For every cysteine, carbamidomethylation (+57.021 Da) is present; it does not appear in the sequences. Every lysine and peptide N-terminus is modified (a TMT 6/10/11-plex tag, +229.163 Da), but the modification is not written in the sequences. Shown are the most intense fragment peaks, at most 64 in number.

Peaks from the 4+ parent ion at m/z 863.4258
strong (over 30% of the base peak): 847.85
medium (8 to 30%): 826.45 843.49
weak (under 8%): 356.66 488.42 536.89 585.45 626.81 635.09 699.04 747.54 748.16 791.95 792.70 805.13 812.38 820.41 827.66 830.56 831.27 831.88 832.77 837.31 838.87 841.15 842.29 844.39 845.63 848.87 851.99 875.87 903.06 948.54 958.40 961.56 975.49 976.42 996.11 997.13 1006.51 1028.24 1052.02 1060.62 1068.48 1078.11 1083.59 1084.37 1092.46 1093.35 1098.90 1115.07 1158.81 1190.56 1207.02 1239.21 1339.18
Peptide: RPQYSNPPVQGEVM[Oxidation]EGAD[Dehydrated]NQGAGEQGRPVR - speculative; RPQYSNPPVQGEVM[Oxidation]EGADNQGAGE[Dehydrated]QGRPVR - speculative
Observed mass: 3449.674 Da
What each peak is under the best match:
747.54	y15²⁺
1028.24	y20²⁺
826.45	y24³⁺
975.49	b6
488.42	b6²⁺
536.89	b7²⁺
699.04	b10²⁺
791.95	b12²⁺
843.49	b5-H2O
844.39	b5-H2O 13C
976.42	b6 13C

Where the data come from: Material from Homo sapiens was analysed. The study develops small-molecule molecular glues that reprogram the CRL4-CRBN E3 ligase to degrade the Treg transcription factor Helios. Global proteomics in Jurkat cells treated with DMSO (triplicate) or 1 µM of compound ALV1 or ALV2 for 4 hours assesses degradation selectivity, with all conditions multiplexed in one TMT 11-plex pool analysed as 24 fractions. Experimental condition: run type: fraction series; strain: Jurkat; material: cells; health: T-cell acute lymphoblastic leukemia cell line; time: 4 hours; tmt channels: vehicle (DMSO) x3, ALV1 1 µM, ALV2 1 µM; fraction: 1. Enzyme: trypsin. Fragmentation: CID; instrument: Orbitrap Fusion Lumos. MS2 resolution: low (0.5 m/z tolerance).